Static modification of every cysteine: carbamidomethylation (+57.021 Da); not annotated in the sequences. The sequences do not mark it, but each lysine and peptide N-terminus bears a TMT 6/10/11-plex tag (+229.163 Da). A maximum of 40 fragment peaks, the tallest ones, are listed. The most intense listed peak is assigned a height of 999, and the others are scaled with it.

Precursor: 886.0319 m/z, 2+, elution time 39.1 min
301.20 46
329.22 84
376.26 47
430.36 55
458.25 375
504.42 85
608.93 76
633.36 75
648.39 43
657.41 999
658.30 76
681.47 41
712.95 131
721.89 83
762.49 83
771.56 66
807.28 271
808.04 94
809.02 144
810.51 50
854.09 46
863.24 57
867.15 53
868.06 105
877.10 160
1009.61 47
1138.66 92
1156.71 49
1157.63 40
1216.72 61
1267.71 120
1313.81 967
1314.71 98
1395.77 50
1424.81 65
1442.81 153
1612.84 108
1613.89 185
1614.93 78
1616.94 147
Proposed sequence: VEPPKEEQK
Confidence: very high, 99%
Close rivals: n/a
Modifications: only the fixed ones
Elemental formula: C71[13C]12H138N15[15N]3O23
Monoisotopic mass: 1770.0496 Da
Backbone bonds with an ion: 7 of 8
Neutral mass: 1770.049 Da
Fragment annotation:
m/z 376.26: y1
m/z 504.42: y2
m/z 633.36: y3
m/z 762.49: y4
m/z 1216.72: y6
m/z 608.93: y6^2+
m/z 1313.81: y7
m/z 657.41: y7^2+
m/z 1442.81: y8
m/z 721.89: y8^2+
m/z 329.22: b1
m/z 458.25: b2
m/z 1009.61: b5
m/z 1138.66: b6
m/z 1267.71: b7
m/z 1395.77: b8
m/z 648.39: y7-H2O^2+
m/z 1424.81: y8-H2O
m/z 712.95: y8-H2O^2+
m/z 301.20: a1
m/z 430.36: a2
m/z 877.10: parent-H2O^2+
m/z 1314.71: y7 M+1

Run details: Sampled organism(s): Homo sapiens. Recorded for this sample: fraction: 17. Digestion of the proteins employed trypsin. Fragmentation was carried out by CID, with Orbitrap Fusion Lumos as the instrument. The fragment scans are low resolution (about ±0.5 m/z).